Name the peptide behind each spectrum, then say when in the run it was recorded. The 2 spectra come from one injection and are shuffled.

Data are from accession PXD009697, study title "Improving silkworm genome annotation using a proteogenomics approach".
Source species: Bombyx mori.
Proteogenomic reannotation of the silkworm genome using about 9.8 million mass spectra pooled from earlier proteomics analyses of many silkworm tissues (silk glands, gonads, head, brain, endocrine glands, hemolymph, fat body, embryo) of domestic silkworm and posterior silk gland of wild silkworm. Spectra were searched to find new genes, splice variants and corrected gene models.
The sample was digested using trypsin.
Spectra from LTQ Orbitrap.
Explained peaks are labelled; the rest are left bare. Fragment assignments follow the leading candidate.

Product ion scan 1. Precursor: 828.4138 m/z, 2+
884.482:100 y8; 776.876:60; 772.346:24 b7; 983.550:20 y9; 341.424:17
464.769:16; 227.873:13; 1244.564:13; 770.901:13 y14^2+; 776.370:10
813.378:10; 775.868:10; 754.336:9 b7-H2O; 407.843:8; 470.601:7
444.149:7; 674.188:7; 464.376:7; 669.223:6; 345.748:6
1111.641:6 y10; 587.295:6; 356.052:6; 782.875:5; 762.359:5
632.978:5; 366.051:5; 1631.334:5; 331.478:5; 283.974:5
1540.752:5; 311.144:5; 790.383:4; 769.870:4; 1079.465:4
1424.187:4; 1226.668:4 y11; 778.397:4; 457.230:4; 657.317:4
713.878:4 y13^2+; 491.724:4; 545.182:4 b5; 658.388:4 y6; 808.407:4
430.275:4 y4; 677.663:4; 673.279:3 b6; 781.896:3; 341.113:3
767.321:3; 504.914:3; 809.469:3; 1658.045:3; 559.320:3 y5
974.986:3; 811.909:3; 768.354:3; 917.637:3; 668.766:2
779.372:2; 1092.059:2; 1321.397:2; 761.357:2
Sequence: N[Deamidated]NAEDKVPEVEAALR - 0.95
tR = 35.0 min

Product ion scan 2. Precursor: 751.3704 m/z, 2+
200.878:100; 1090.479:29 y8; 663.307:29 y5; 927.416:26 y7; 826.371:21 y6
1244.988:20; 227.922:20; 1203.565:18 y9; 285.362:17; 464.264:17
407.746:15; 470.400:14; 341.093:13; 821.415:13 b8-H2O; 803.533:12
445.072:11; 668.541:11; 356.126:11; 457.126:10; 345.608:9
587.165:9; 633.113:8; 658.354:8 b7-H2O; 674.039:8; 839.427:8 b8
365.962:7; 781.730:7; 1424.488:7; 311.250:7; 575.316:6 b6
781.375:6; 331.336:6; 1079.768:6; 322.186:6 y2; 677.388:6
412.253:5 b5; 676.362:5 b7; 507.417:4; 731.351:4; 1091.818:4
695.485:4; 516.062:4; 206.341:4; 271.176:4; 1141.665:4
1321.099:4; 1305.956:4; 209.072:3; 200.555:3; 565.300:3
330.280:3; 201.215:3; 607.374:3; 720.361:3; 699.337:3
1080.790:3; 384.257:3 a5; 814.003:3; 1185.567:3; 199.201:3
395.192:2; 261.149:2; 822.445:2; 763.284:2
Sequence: AAGVLYTYPEN[Deamidated]FR - 0.95
tR = 44.9 min